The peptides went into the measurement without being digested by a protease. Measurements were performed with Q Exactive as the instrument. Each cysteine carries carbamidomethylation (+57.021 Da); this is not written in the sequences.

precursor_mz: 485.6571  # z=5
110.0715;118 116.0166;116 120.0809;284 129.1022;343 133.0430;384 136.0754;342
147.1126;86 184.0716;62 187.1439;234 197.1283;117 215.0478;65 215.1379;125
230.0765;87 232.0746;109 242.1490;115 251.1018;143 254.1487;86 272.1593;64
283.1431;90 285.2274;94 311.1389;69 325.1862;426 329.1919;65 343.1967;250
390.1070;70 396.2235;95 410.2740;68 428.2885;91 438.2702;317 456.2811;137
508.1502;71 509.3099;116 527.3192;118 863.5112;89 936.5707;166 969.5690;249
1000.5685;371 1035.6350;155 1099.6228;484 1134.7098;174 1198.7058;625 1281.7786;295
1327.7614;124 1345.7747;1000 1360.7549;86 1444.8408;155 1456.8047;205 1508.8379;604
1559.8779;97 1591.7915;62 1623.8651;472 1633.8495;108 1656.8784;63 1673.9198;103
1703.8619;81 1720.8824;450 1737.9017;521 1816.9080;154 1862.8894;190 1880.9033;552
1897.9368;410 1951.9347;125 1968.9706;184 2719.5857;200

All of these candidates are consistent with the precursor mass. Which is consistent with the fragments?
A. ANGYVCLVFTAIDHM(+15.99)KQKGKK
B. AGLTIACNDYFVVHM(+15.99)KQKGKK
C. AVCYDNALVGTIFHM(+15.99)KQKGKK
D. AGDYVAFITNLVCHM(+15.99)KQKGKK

B; AGLTIACNDYFVVHM(+15.99)KQKGKK. b and y ions matched: 3 for A, 14 for B, 3 for C and 3 for D.

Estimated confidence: 0.99
Explained peaks: {"y11": 1345.7747, "y10": 1198.7058, "y12": 1508.8379, "y15-17": 1880.9033, "y14": 1737.9017, "y13": 1623.8651, "y14-17": 1720.8824, "b4-18": 325.1862, "y15": 1897.9368, "immonium C(cam)": 133.0430, "y8": 1000.5685, "y1-18": 129.1022, "immonium Y": 136.0754, "b5-18": 438.2702, "y11-64": 1281.7786, "immonium F": 120.0809, "b4": 343.1967, "int(LT-28)": 187.1439, "y16": 1968.9706, "y10-64": 1134.7098, "y8-64": 936.5707, "y9-64": 1035.6350, "y12-64": 1444.8408, "b5": 456.2811, "int(LT)": 215.1379, "y16-17": 1951.9347, "b6": 527.3192, "immonium H": 110.0715, "int(LT-18)": 197.1283, "b6-18": 509.3099, "b3": 242.1490, "int(AC)": 232.0746, "a5": 428.2885, "int(YF-28)": 283.1431, "y7": 863.5112, "int(ND)": 230.0765, "int(GLT-18)": 254.1487, "y1": 147.1126, "int(CND)": 390.1070, "int(YF)": 311.1389, "int(GLT)": 272.1593}